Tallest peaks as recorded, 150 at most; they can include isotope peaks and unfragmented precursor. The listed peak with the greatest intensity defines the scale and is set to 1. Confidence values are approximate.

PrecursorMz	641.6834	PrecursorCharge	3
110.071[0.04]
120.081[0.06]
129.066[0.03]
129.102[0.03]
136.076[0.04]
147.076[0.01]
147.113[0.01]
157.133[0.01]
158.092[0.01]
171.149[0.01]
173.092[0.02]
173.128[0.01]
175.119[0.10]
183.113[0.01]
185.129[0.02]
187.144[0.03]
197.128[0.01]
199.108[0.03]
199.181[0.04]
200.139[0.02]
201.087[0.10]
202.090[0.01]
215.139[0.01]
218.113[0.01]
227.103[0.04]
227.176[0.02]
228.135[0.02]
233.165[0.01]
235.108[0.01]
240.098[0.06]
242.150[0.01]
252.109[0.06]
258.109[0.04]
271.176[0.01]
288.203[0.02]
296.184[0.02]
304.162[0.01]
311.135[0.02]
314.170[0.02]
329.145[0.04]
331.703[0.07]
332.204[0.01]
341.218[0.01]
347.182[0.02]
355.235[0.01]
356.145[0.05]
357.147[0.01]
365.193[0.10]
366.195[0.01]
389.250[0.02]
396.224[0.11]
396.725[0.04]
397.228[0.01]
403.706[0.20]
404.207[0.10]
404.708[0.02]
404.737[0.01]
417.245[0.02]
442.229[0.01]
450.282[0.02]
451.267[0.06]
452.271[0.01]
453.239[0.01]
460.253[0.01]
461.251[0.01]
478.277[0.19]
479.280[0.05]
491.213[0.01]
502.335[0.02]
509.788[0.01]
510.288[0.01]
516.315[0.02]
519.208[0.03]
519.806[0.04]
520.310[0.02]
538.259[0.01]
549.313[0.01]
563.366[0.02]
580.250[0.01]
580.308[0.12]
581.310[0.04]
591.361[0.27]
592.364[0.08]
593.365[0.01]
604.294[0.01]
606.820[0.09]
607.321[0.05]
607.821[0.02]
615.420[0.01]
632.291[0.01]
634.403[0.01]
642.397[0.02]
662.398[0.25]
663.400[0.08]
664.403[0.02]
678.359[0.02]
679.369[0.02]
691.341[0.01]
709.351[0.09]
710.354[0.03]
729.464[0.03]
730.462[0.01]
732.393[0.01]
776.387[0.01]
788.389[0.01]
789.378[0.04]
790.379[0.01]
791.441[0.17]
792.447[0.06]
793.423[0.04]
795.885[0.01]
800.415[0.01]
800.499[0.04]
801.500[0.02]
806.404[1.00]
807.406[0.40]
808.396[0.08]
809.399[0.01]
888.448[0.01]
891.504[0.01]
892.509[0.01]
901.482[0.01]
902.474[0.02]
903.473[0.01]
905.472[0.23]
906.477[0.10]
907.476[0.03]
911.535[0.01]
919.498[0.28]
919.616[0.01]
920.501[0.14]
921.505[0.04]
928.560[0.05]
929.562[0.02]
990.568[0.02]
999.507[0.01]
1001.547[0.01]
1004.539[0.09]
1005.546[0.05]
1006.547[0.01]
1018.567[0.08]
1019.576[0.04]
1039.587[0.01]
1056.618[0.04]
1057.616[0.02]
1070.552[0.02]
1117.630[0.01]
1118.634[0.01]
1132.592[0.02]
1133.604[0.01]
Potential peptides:
  HNIIIAEQVVPEEYLR | confident, 99%
PTMs: none | Calculated monoisotopic mass: 1922.0262 Da | Precursor mass error: +1.1 ppm | Bond coverage: 14 of 15 | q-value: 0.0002 | Precursor neutral mass: 1922.028 Da | Order not shown by the fragments: H1-N2
Peak assignments: H immonium (110.071) | Y immonium (136.076) | int IA-CO (157.133) | y(1)-NH3 (158.092) | int AE-CO (173.092) | y(1) (175.119) | int IA (185.129) | int VP (197.128) | int PE-CO (199.108) | int II-CO (199.181) | int NI-CO (200.139) | int AE (201.087) | int AE isotope (202.090) | int PE (227.103) | int II (227.176) | int NI (228.135) | int EQ-H2O (240.098) | b(2) (252.109) | int EQ (258.109) | y(2)-NH3 (271.176) | y(2) (288.203) | b(5) 2+ (296.184) | int AEQ-H2O (311.135) | int IAE (314.170) | int AEQ (329.145) | b(6) 2+ (331.703) | b(6) 2+ isotope (332.204) | int NII (341.218) | b(3)-H2O (347.182) | int PEE (356.145) | int PEE isotope (357.147) | b(3) (365.193) | b(3) isotope (366.195) | b(7) 2+ (396.224) | b(7) 2+ isotope (396.725) | b(7) 2+ 2nd isotope (397.228) | y(6) 2+ (403.706) | y(6) 2+ isotope (404.207) | y(6) 2+ 2nd isotope (404.708) | int IAEQ (442.229) | a(4) (450.282) | y(3) (451.267) | y(3) isotope (452.271) | y(7) 2+ (453.239) | b(8) 2+ (460.253) | b(4) (478.277) | b(4) isotope (479.280) | b(9) 2+ (509.788) | b(9) 2+ isotope (510.288) | int PEEY (519.208) | a(5) (563.366) | y(4) (580.308) | y(4) isotope (581.310) | b(5) (591.361) | b(5) isotope (592.364) | b(5) 2nd isotope (593.365) | int PEEYL (632.291) | a(6) (634.403) | b(6) (662.398) | b(6) isotope (663.400) | b(6) 2nd isotope (664.403) | y(5)-H2O (691.341) | y(5) (709.351) | y(5) isotope (710.354) | y(6)-H2O (788.389) | y(6)-NH3 (789.378) | y(6)-NH3 isotope (790.379) | b(7) (791.441) | b(7) isotope (792.447) | y(6) (806.404) | y(6) isotope (807.406) | y(7)-NH3 (888.448) | a(8) (891.504) | a(8) isotope (892.509) | b(8)-H2O (901.482) | b(8)-NH3 (902.474) | b(8)-NH3 isotope (903.473) | y(7) (905.472) | y(7) isotope (906.477) | y(7) 2nd isotope (907.476) | b(8) (919.498) | b(8) isotope (920.501) | b(8) 2nd isotope (921.505) | a(9) (990.568) | b(9)-NH3 (1001.547) | y(8) (1004.539) | y(8) isotope (1005.546) | y(8) 2nd isotope (1006.547) | b(9) (1018.567) | b(9) isotope (1019.576) | b(10) (1117.630) | b(10) isotope (1118.634) | y(9) (1132.592) | y(9) isotope (1133.604)

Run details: The proteins underwent trypsin digestion. MS instrument: Orbitrap Exploris 480 | fragmentation: HCD.